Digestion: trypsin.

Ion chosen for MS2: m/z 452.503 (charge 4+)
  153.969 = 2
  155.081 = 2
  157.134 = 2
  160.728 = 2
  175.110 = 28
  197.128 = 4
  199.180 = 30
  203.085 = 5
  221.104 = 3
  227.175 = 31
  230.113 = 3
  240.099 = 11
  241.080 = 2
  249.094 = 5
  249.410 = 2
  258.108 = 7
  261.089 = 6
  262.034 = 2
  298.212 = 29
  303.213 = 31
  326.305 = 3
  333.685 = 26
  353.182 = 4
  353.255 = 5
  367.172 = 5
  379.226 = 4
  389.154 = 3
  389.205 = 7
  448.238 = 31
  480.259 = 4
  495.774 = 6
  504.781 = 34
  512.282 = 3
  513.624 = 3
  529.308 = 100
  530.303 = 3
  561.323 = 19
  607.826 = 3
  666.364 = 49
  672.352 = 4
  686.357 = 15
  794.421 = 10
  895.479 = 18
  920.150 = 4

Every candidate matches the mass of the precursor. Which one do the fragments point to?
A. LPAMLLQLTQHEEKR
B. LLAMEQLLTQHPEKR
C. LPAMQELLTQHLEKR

B, LLAMEQLLTQHPEKR. Matched b and y ions by option: 1 for A, 12 for B and 1 for C.

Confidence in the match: 99%
Fragment ions: {"303.213": "y2", "529.308": "y4", "666.364": "y5", "333.685": "y5^2", "794.421": "y6", "895.479": "y7", "448.238": "y7^2", "504.781": "y8^2", "561.323": "y9^2", "227.175": "b2", "298.212": "b3", "686.357": "b6", "512.282": "y4-NH3", "389.205": "y6-NH3^2", "495.774": "y8-H2O^2", "199.180": "a2", "203.085": "AM internal", "230.113": "TQ internal", "240.099": "EQ-H2O internal", "258.108": "EQ internal", "261.089": "ME internal", "367.172": "TQH internal"}